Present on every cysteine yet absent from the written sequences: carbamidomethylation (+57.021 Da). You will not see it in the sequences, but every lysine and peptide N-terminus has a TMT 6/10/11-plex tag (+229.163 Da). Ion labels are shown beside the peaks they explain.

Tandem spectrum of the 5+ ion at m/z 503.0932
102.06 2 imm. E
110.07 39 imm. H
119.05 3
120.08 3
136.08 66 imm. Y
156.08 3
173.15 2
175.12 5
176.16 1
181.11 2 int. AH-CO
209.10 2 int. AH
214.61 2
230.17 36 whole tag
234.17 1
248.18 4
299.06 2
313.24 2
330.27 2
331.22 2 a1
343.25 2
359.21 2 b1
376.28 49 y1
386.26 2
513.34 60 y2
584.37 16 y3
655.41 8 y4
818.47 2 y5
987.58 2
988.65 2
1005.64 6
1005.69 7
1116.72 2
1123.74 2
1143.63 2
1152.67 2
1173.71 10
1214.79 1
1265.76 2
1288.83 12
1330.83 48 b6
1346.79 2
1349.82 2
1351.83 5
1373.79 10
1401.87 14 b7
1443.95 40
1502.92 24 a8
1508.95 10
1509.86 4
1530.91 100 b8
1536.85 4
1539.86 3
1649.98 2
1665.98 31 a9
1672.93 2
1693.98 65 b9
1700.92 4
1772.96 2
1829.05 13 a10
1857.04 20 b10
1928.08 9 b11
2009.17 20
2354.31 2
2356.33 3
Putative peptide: EKAKADAEYYAAHK
Probability correct: 99%
PTMs: only the fixed ones
Mass error: -0.3 ppm
Species: Homo sapiens
Precursor neutral mass: 2510.430 Da

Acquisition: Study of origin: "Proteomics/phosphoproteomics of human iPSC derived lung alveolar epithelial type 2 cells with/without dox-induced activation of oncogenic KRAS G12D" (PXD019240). Taxon: Homo sapiens. Digested with trypsin. MS/MS acquired on Q Exactive HF-X. Note that fragments of known charge are reported as if singly charged.